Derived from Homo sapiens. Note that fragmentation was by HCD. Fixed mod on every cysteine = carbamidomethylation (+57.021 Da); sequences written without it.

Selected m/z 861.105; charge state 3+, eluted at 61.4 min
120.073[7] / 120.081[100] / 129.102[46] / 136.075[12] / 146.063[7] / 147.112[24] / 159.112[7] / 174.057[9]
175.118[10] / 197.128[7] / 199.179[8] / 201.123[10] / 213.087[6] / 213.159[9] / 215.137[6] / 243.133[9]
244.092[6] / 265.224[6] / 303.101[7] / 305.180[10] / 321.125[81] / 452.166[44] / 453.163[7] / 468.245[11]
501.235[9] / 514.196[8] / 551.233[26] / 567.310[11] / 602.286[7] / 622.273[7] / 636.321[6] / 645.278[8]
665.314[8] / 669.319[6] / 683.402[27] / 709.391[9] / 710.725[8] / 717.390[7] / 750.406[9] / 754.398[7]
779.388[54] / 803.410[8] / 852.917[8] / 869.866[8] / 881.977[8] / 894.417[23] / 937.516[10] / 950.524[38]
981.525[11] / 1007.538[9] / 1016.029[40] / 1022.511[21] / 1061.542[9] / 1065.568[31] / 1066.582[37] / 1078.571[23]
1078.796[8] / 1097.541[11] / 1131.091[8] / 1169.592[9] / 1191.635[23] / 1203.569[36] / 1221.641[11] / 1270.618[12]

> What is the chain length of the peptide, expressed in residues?
Peptide length = 22 residues.

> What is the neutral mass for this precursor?
Subtract 1.00728 from the m/z and multiply the result by 3: 2580.293 Da.

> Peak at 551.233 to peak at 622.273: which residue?
The distance between the peaks is 71.040, which fits the residue mass of alanine (A), 71.037.

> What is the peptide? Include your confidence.
#1 [Acetyl]-MFMVASKFITLTFKDPDVYSAK [99%]

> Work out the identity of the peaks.
120.081	imm. F
129.102	y1-H2O
136.075	imm. Y
146.063	a1
147.112	y1
174.057	b1
197.128	internal IT-H2O
201.123	y2-NH3
213.087	internal DP
215.137	internal IT
305.180	y3
321.125	b2
452.166	b3
468.245	y4
551.233	b4
567.310	y5
622.273	b5
665.314	y6-NH3
754.398	y20 3+
779.388	y7
894.417	y8
1016.029	y18 2+
1022.511	y9
1065.568	y19 2+
1097.541	b9
1131.091	y20 2+
1270.618	y11